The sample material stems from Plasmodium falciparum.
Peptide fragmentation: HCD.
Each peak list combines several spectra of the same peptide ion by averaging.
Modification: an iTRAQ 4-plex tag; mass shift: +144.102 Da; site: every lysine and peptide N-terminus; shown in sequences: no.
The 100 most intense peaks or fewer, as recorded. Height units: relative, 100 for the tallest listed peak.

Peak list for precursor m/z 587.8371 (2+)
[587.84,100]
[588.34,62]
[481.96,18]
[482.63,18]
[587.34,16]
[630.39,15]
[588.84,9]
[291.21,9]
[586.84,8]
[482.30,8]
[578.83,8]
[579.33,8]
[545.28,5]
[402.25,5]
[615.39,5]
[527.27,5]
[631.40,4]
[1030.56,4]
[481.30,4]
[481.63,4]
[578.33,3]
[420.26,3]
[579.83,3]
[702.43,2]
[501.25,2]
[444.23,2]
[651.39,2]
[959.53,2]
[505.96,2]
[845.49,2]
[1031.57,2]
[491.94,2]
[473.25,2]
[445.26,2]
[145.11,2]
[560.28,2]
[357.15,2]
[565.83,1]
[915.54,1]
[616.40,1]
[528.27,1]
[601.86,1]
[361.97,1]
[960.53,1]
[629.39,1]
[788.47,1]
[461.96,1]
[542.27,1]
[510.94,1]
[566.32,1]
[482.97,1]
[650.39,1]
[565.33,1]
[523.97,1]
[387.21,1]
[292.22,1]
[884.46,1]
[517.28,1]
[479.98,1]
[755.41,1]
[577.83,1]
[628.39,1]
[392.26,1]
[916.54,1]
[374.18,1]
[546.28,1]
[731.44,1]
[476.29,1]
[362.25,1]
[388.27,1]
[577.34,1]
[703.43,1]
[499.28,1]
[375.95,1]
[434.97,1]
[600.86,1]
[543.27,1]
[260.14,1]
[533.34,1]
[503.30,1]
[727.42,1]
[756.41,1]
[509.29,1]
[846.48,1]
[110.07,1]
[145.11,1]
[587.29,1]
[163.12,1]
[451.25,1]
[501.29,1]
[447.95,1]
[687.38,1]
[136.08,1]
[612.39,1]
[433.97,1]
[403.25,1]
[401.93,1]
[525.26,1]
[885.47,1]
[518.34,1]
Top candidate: ANGGTPIEK (very high)
Formula: C45[13C]6H87N13[15N]2O16
Matched intensity: 64%
Bonds covered: 8 of 8
Ion assignments: y1 = 291.21, y2 = 420.26, y3 = 533.34, y4 = 630.39, y5 = 731.44, y6 = 788.47, y7 = 845.49, y8 = 959.53, b3 = 387.21, b4 = 444.23, b5 = 545.28, b7 = 755.41, b8 = 884.46, y2-18 = 402.25, y4-18 = 612.39, b5-18 = 527.27, a5 = 517.28, a7 = 727.42, parent-18(2+) = 578.83, parent(2+) = 587.84, tag ion = 145.11, y1+i = 292.22, y2-18+i = 403.25, b5-18+i = 528.27, b5+i = 546.28, parent-18(2+)+i = 579.33, parent-18(2+)+2i = 579.83, parent(2+)+i = 588.34, parent(2+)+2i = 588.84, y4+i = 631.40, b7+i = 756.41, y7+i = 846.48, b8+i = 885.47, y8+i = 960.53